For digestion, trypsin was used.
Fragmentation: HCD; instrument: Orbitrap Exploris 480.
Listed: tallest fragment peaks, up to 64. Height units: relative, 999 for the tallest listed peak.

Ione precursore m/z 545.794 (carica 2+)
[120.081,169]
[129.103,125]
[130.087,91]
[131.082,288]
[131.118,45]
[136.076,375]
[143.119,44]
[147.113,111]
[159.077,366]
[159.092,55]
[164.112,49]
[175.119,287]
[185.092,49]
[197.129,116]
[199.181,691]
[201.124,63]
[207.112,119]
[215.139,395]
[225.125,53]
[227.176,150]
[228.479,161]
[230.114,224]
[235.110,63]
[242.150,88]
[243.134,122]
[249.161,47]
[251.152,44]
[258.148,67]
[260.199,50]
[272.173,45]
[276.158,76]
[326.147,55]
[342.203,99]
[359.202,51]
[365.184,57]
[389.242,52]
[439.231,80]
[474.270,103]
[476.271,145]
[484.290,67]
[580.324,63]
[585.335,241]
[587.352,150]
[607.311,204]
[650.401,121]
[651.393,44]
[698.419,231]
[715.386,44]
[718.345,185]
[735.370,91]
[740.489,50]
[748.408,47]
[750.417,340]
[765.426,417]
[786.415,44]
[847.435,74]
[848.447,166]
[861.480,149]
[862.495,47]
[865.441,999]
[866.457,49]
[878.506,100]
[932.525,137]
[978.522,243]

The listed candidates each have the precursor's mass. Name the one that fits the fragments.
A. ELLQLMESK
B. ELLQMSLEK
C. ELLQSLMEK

B
Matched b and y ions per candidate: 5 for A, 8 for B and 6 for C.

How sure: very high, 99%
Matched peaks: 215.139 = a2 | 607.311 = y5 | 718.345 = y6-NH3 | 848.447 = y7 | 476.271 = y4 | 129.103 = y1-H2O | 243.134 = b2 | 147.113 = y1 | 130.087 = y1-NH3 | 735.370 = y6 | 276.158 = y2 | 258.148 = y2-H2O | 225.125 = b2-H2O | 389.242 = y3